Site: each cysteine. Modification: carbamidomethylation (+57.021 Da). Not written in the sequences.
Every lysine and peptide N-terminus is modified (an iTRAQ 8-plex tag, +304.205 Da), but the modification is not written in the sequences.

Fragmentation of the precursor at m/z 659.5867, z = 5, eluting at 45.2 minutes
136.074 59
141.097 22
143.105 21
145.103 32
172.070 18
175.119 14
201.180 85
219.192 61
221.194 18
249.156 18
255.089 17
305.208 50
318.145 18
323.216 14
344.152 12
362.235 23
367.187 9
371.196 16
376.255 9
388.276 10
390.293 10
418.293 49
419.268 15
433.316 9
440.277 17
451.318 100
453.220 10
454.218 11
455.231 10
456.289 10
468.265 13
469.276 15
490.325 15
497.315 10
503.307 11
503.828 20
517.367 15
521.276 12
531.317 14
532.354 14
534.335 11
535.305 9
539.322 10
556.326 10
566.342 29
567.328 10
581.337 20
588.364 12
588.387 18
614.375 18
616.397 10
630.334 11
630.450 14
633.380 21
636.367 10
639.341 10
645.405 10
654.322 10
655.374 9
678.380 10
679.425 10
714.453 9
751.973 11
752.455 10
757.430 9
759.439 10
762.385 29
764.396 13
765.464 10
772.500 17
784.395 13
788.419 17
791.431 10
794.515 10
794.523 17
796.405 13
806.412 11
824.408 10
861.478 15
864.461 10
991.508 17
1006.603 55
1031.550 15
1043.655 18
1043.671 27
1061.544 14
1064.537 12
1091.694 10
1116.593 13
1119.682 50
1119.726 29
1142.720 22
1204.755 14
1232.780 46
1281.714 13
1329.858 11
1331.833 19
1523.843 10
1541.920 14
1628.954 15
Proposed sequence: GKPDLIVGNYSDGNIVASLLAHK
Conf.: 0.99
Next best: none in contention
Error: +1.8 ppm; Share of listed intensity explained: 28%; Bond coverage: 15 of 22; Precursor neutral mass: 3292.897 Da
Annotation: 136.074 imm(Y), 362.235 b(1), 419.268 y(9)^3+, 451.318 y(1), 588.387 y(2), 751.973 b(9)^2+, 772.500 y(4), 794.523 b(2), 1006.603 b(4), 1031.550 y(17)^2+, 1043.655 y(7), 1119.682 b(5), 1142.720 y(8), 1232.780 b(6), 1331.833 b(7), 1541.920 y(12), 1628.954 y(13)

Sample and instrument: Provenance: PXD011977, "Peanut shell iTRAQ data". The origin of the sample is Arachis hypogaea. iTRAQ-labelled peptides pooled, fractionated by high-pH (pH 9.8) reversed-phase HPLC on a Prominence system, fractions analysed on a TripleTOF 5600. Recorded for this sample: run type: fraction series; material: shell; extract: high-pH reversed-phase peptide fraction; itraq channels: mixed treatment conditions. The protein sample was treated with trypsin for digestion. The peptides were measured on TripleTOF 5600.